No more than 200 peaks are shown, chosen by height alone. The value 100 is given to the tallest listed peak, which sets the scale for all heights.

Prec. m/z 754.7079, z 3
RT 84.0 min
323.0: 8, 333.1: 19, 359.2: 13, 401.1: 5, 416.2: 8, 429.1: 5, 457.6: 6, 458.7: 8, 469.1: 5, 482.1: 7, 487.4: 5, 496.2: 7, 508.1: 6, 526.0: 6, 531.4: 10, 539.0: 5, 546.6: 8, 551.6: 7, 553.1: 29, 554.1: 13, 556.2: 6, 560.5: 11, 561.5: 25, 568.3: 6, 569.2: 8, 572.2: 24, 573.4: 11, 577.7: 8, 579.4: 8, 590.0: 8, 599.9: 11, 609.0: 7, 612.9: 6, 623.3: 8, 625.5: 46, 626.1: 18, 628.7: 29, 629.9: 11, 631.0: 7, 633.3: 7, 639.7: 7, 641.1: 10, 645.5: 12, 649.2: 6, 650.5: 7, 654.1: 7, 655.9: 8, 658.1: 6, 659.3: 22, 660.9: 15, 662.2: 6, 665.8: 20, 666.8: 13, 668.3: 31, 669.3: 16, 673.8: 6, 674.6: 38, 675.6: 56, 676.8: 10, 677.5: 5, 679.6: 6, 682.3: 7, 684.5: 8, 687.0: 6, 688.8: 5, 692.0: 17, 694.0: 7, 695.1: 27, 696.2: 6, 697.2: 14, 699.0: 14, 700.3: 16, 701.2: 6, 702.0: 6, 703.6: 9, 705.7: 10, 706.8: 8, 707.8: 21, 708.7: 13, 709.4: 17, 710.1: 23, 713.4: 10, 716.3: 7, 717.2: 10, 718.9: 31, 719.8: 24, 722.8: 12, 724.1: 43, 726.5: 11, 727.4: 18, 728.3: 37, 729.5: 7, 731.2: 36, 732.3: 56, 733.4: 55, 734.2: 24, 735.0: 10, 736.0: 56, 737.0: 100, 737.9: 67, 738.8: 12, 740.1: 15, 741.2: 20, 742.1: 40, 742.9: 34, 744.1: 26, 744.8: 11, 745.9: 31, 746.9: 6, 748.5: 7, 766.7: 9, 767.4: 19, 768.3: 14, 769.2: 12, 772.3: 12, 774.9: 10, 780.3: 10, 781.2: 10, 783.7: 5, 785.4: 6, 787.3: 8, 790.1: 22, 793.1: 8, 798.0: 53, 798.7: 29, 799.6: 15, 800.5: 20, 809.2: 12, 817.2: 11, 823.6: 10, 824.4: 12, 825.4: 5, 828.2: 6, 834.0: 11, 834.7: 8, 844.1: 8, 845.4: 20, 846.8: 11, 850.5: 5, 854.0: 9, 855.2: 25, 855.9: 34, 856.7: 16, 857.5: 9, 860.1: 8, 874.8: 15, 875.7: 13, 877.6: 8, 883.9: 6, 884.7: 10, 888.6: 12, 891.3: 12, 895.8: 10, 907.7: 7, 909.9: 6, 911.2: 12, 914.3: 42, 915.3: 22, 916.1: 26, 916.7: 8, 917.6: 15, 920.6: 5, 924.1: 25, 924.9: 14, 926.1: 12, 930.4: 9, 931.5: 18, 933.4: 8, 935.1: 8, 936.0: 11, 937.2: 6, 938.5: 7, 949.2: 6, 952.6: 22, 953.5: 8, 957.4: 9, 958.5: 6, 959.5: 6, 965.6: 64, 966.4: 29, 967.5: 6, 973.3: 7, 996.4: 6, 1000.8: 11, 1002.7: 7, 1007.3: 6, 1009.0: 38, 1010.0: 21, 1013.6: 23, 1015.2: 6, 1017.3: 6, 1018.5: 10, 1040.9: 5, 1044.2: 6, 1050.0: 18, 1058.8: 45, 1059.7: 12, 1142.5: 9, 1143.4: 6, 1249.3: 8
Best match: VHFPNPEDAIEVFVDGYSVK
Assignment confidence: 99%
PTMs: none; Error: +0.6 ppm; Intensity explained: 18%; Backbone bonds with an ion: 12 of 19; Order not fixed by the main ion series: V1-P4, N5-A9
Peaks accounted for: [(333.1, "y3"), (496.2, "y4"), (553.1, "y5"), (668.3, "y6"), (767.4, "y7"), (914.3, "y8"), (1142.5, "y10"), (891.3, "y16(2+)"), (1007.3, "b9"), (625.5, "b11(2+)"), (674.6, "b12(2+)"), (798.0, "b14(2+)"), (965.6, "b17(2+)"), (1009.0, "b18(2+)"), (1058.8, "b19(2+)"), (1013.6, "y18(2+) or y9"), (554.1, "y5+i"), (669.3, "y6+i"), (915.3, "y8+i"), (1143.4, "y10+i")]

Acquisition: The protein sample was treated with trypsin for digestion. Fragmentation type: CID. MS2 resolution: low (0.5 m/z tolerance).